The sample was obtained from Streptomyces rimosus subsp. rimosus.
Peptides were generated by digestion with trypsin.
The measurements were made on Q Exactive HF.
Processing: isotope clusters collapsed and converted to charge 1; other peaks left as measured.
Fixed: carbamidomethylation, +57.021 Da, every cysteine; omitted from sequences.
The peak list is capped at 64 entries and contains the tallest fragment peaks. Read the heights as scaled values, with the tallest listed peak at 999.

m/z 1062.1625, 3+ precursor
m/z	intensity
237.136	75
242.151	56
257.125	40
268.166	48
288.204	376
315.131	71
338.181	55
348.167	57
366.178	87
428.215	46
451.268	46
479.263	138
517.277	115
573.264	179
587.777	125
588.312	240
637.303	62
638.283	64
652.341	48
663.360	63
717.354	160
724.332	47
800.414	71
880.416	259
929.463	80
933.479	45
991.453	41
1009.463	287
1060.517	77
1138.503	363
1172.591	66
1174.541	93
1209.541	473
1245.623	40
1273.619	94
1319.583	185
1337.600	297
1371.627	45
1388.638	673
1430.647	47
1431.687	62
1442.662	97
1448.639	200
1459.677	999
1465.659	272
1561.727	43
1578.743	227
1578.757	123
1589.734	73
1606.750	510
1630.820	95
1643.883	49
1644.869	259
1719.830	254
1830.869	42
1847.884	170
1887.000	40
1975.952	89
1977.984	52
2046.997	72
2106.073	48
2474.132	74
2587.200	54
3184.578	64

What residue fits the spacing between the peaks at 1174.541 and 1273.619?
With a residue mass of 99.068, valine (V) matches the gap of 99.078.

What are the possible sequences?
LAGGNHLHEMNVDAFLQQAEEYEAGGDLR, secure, 99%

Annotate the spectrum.
mz,ion
1459.68,b14
1388.64,b13
1606.75,b15
1209.54,y11
288.20,y2
1138.50,y10
1337.60,y12
1009.46,y9
1465.66,y13
880.42,y8
1719.83,b16
588.31,y6
1578.74,y14
1448.64,y13-NH3
1319.58,y12-H2O
1847.88,b17
717.35,y7
587.78,b11++
1578.76,a15
517.28,y5
1442.66,b14-NH3
1273.62,b12
1174.54,b11
1975.95,b18
929.46,b9
1589.73,b15-NH3
2047.00,b19
800.41,b8
315.13,internal EAGG
663.36,b7
1431.69,a14
242.15,b3
724.33,y13-H2O++
1371.63,b13-NH3
1561.73,y14-NH3
1830.87,b17-NH3
991.45,y9-H2O
1245.62,a12
257.13,internal QQ

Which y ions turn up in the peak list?
y2, y5, y6, y7, y8, y9, y10, y11, y12, y13 and y14.